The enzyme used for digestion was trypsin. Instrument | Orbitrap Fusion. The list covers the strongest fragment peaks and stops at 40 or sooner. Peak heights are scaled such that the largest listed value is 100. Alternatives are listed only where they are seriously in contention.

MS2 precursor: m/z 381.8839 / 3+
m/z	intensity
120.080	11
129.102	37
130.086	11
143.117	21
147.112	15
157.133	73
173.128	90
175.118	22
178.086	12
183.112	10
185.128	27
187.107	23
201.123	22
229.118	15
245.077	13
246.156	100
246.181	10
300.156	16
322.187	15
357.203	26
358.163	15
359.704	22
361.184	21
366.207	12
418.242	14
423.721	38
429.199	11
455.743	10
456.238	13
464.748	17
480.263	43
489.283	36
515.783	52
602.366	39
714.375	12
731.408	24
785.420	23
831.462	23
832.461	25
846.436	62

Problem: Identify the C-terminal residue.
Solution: R, arginine.

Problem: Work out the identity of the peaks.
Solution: y2+ 246.156, a2+ 157.133, y7+ 846.436, y9++ 515.783, y8++ 480.263, y5+ 602.366, y7++ 423.721, y4+ 489.283, b2+ 185.128, y6-H2O++ 357.203, y6+ 731.408, y1+ 175.118, internal LD-CO 201.123, y3+ 361.184, internal ALD 300.156, internal LDE 358.163, internal LD 229.118, internal DE 245.077, y6++ 366.207, y6-NH3+ 714.375, internal ALDE 429.199

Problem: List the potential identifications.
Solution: IALDELKDAR
Estimated confidence: secure, 99%
Other possibilities: none

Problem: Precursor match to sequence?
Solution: The theoretical value, m/z 381.8838, yields a relative error of +0.3 ppm.